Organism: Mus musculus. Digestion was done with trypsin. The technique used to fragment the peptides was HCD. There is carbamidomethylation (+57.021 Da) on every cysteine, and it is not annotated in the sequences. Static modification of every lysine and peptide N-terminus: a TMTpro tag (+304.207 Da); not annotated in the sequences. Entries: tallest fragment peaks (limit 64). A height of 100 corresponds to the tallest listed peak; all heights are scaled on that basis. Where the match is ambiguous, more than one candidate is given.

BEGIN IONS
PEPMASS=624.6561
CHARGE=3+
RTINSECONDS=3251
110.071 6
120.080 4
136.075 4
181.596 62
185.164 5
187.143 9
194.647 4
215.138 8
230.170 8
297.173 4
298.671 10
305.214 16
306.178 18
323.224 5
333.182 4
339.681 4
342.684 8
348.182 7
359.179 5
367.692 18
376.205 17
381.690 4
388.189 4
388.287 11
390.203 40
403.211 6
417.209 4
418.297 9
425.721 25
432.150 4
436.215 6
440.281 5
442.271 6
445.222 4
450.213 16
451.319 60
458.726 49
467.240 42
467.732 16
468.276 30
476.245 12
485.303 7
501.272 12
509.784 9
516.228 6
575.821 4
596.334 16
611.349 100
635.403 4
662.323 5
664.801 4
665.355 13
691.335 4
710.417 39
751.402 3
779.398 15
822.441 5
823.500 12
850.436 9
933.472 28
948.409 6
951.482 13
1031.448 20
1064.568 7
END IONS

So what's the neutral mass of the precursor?
Using (m/z − 1.00728) × 3, the mass is 1870.946 Da.

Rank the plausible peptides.
YQS[+79.9663]NATLVCK
Estimated probability: 99%

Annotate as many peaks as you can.
611.349 is y2 | 451.319 is y1 | 710.417 is y3 | 468.276 is b1 | 1031.448 is b6-H2O | 306.178 is y2++ | 596.334 is b2 | 305.214 is tag ion | 779.398 is b4-H3PO4 | 951.482 is b6-H3PO4 | 665.355 is b3-H3PO4 | 823.500 is y4 | 187.143 is int(TL-CO) | 850.436 is b5-H3PO4 | 215.138 is int(TL) | 1064.568 is b7-H3PO4 | 948.409 is b5 | 440.281 is a1 | 136.075 is Y immonium